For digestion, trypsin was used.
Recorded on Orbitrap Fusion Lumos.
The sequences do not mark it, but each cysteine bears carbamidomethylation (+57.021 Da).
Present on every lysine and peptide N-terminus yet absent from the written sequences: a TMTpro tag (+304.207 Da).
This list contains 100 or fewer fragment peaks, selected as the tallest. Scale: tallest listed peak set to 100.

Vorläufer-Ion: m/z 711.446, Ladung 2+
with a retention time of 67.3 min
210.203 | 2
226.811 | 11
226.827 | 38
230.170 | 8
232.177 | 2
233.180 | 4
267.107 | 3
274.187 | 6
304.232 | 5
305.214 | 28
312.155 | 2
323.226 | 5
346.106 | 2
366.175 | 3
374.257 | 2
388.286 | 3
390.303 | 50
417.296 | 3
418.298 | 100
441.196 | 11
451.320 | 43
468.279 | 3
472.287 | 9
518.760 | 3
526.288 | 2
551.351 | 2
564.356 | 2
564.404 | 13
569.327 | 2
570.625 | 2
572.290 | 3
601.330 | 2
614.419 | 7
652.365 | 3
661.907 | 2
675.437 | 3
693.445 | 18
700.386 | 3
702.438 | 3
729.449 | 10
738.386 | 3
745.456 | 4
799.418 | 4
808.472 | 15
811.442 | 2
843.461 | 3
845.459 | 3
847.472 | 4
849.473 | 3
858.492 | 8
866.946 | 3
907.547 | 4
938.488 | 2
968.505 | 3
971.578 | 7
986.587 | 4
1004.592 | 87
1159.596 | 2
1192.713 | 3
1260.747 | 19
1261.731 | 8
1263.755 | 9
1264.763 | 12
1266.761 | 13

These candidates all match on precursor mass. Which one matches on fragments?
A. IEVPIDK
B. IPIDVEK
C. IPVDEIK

Choice C, IPVDEIK.

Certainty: 99%
Annotated peaks:
* 305.214 = intact tag
* 312.155 = int. PVD
* 390.303 = a1
* 418.298 = b1
* 441.196 = int. PVDE
* 451.320 = y1
* 564.404 = y2
* 614.419 = b3
* 675.437 = y3-H2O
* 693.445 = y3
* 702.438 = precursor-H2O²⁺
* 729.449 = b4
* 808.472 = y4
* 858.492 = b5
* 907.547 = y5
* 971.578 = b6
* 986.587 = y6-H2O
* 1004.592 = y6